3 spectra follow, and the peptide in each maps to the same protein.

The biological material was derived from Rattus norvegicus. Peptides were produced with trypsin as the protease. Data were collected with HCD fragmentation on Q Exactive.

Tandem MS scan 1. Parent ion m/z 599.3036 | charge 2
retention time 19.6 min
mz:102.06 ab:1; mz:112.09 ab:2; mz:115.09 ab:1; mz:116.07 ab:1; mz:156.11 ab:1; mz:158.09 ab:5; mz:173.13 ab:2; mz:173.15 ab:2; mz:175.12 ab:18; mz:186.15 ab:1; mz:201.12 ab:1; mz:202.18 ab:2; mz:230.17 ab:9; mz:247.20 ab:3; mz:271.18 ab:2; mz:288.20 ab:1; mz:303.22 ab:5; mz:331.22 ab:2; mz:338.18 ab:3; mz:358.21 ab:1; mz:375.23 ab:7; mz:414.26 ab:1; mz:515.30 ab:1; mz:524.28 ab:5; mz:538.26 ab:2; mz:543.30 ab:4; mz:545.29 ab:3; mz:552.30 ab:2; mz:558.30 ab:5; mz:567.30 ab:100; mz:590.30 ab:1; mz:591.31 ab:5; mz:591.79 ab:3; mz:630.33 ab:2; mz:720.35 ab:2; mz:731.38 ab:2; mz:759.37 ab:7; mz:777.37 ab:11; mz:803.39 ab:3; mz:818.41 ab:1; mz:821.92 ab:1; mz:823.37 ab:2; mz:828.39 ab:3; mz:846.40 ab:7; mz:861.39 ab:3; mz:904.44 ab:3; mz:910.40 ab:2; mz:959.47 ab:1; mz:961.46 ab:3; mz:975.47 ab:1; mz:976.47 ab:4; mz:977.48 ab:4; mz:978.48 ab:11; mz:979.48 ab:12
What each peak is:
- 567.30: p-CH4SO++
- 175.12: y1
- 230.17: cleaved tag
- 375.23: y3
- 759.37: b5-CH4SO
- 846.40: b6-CH4SO
- 303.22: a1
- 591.31: y5
- 158.09: y1-NH3
- 543.30: b3-CH4SO
- 803.39: y7-CH4SO
- 331.22: b1
- 910.40: b6
- 271.18: y2-NH3
- 630.33: b4-CH4SO
- 112.09: imm R-NH3
- 720.35: y6
- 823.37: b5
- 288.20: y2
- 358.21: y3-NH3
- 414.26: b2-CH4SO
- 102.06: imm E
- 590.30: p-H2O++
Potential peptides:
1. [TMT6plex]-TM[Oxidation]ESESLR 99%

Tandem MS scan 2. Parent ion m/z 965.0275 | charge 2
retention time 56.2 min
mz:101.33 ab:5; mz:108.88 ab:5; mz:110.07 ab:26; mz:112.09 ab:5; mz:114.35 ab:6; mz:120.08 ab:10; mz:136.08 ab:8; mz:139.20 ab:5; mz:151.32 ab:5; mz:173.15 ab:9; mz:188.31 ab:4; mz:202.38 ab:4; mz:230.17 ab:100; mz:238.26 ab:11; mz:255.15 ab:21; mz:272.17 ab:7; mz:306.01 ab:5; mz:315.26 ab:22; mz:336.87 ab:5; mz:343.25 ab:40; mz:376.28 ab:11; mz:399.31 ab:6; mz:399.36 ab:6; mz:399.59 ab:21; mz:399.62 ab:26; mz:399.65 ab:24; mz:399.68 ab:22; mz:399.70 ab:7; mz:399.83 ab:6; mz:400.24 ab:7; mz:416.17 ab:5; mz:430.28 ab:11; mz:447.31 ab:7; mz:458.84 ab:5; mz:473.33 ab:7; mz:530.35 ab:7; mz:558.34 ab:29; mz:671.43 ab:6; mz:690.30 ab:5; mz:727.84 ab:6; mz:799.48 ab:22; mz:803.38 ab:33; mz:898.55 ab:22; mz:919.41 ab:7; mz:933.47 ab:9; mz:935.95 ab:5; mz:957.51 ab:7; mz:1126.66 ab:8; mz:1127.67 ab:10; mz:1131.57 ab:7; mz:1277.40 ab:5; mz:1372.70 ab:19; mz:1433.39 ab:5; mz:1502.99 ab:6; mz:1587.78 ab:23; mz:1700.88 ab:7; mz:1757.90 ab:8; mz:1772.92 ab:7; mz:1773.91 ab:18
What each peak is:
- 230.17: cleaved tag
- 343.25: b1
- 803.38: y7
- 558.34: b3
- 315.26: a1
- 898.55: b6
- 799.48: b5
- 255.15: y2-NH3
- 430.28: b2
- 1127.67: b8 isotope
- 1126.66: b8
- 272.17: y2
- 530.35: a3
- 671.43: b4
- 690.30: y6
- 112.09: imm R-NH3
Potential peptides:
1. [TMT6plex]-LSQLQVLDLSGNC[Carbamidomethyl]PR 99%

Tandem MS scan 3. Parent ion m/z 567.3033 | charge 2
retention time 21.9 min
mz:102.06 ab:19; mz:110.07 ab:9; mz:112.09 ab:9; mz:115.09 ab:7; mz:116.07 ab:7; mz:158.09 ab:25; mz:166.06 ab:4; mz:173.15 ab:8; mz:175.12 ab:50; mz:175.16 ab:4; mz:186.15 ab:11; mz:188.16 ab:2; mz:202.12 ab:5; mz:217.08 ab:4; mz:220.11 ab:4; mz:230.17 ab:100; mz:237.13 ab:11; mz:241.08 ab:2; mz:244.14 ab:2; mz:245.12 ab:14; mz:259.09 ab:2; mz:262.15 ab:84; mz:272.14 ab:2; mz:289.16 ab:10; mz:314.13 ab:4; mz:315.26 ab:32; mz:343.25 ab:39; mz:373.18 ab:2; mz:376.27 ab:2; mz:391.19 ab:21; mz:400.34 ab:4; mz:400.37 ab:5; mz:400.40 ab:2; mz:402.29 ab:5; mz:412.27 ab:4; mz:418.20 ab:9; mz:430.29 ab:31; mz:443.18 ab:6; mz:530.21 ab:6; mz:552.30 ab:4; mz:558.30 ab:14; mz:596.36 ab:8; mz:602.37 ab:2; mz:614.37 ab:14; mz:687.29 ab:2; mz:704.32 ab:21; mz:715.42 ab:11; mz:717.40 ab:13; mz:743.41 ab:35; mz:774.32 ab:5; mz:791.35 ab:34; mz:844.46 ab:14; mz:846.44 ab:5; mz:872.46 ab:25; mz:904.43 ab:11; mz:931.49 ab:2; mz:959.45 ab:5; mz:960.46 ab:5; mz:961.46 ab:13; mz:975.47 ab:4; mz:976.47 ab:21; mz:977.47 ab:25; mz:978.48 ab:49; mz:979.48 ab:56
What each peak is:
- 230.17: cleaved tag
- 262.15: y2
- 175.12: y1
- 343.25: b1
- 743.41: b5
- 791.35: y7
- 315.26: a1
- 430.29: b2
- 158.09: y1-NH3
- 872.46: b6
- 704.32: y6
- 391.19: y3
- 102.06: imm E
- 614.37: b4
- 558.30: p-H2O++
- 844.46: a6
- 245.12: y2-NH3
- 715.42: a5
- 112.09: imm R-NH3
- 596.36: b4-H2O
- 530.21: int(PSEES)
- 443.18: int(PSEE)
- 402.29: a2
- 774.32: y7-NH3
- 217.08: int(SE)
- 314.13: int(PSE)
- 412.27: b2-H2O
- 687.29: y6-NH3
- 373.18: y3-H2O
- 241.08: int(EE-H2O)
- 244.14: y2-H2O
- 259.09: int(EE)
Potential peptides:
1. [TMT6plex]-ISPSEESR 99%

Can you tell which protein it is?
Toll-like receptor 7 (Tlr7, A0A8I6GHR4).

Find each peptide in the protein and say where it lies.
LSQLQVLDLSGNCPR (266-280), ISPSEESR (451-458), TMESESLR (634-641).

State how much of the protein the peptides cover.
The peptides include 31 of the 1068 residues of the protein (3%).